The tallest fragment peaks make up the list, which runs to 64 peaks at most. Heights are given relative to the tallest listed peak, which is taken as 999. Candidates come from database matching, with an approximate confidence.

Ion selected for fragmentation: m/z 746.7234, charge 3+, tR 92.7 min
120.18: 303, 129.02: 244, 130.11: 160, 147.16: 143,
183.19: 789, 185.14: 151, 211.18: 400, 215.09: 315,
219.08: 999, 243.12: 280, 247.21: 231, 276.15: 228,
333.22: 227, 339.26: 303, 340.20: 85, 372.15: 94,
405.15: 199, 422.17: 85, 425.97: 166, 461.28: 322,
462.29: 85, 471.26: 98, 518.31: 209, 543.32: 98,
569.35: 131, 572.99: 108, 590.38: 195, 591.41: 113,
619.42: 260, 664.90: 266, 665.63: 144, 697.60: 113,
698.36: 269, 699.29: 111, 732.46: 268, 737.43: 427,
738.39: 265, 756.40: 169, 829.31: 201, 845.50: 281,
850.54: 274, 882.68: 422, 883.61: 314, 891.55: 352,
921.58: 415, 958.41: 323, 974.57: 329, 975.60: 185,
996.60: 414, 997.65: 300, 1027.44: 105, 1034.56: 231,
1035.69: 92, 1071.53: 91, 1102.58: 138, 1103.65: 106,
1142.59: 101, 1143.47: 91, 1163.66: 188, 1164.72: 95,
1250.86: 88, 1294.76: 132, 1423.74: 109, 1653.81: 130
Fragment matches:
y1+ +K	147.16
y2+ +W	333.22
y3+ +K	461.28
y4+ +E	590.38
y5+ +F	737.43
y6+ +I	850.54
y6++	425.97
y7+ +A	921.58
y8+ +L	1034.56
y9+ +E	1163.66
y10+ +M	1294.76
y11+ +E	1423.74
y13+ +TE	1653.81
y14++ +Q	891.55
y16++ +PI	996.60
y16+++	664.90
b2+ +FV	247.21
y14-H2O++	882.68
a2+	219.08
F immonium	120.18
y3+ isotope	462.29
y5+ isotope	738.39
y8+ isotope	1035.69
y9+ isotope	1164.72
Best match: FVPIQTEEMELAIFEKWK, probability 99%
Mods: none; Formula: C106H160N22O29S; Monoisotopic mass: 2237.1442 Da; Precursor error: +1.8 ppm; Matched intensity: 45%; Cleavages seen: 14 of 17; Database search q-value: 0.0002; Stretches of unproven order: F1-V2, P3-I4, T6-E7

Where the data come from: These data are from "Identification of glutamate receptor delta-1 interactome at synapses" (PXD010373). The biological source of the sample is Mus musculus. Synaptic membranes from P15 brains; IP with anti-GluD1 or rabbit IgG cross-linked to protein G magnetic beads; on-bead trypsin/LysC digestion, C18 StageTip; nanoLC C18 50 cm, 100 min gradient; Orbitrap Fusion, HCD, ion trap MS/MS. Conditions of this sample: strain: Swiss; material: brain synaptic membrane fraction; time: postnatal day 15; extract: immunoprecipitation, on-bead tryptic digest. Protease: trypsin. Spectra were recorded on Orbitrap Fusion Lumos using HCD fragmentation. Fragment tolerance: 0.5 m/z.